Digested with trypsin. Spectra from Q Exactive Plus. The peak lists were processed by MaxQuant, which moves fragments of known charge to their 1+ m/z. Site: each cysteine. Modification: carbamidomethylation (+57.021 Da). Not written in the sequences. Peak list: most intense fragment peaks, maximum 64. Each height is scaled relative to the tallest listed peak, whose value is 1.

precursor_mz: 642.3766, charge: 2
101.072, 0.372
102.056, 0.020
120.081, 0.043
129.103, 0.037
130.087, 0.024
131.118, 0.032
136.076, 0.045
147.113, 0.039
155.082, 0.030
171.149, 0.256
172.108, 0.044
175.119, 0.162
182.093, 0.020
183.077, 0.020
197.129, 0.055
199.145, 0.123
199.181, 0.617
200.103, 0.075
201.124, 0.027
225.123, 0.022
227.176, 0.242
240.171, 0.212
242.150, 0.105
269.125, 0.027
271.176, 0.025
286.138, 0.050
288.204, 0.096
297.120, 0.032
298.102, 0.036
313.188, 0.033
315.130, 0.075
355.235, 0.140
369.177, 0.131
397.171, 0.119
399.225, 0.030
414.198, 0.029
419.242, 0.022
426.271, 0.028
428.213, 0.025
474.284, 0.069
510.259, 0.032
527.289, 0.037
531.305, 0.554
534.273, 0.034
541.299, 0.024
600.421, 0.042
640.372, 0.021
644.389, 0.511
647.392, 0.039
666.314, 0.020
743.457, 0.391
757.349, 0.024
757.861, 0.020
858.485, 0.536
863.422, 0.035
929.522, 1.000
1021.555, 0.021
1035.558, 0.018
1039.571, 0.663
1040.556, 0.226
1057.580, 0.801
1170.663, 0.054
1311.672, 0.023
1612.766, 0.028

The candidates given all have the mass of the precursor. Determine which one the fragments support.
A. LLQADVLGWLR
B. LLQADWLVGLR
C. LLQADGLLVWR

A, namely LLQADVLGWLR. Matching b and y ions: 15 for A, 11 for B and 10 for C.

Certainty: almost certain
Assigned peaks: y1 at 175.119 | y2 at 288.204 | y3 at 474.284 | y4 at 531.305 | y5 at 644.389 | y6 at 743.457 | y7 at 858.485 | y8 at 929.522 | y9 at 1057.580 | y10 at 1170.663 | b2 at 227.176 | b3 at 355.235 | b4 at 426.271 | b5 at 541.299 | b6 at 640.372 | y2-NH3 at 271.176 | y9-H2O at 1039.571 | y9-NH3 at 1040.556 | a2 at 199.181 | internal QA-CO at 172.108 | internal QA at 200.103 | internal LQ at 242.150 | internal ADV at 286.138 | internal LQA at 313.188 | internal QAD at 315.130 | internal ADVL at 399.225 | internal QADV at 414.198 | internal LQAD at 428.213 | Q immonium at 101.072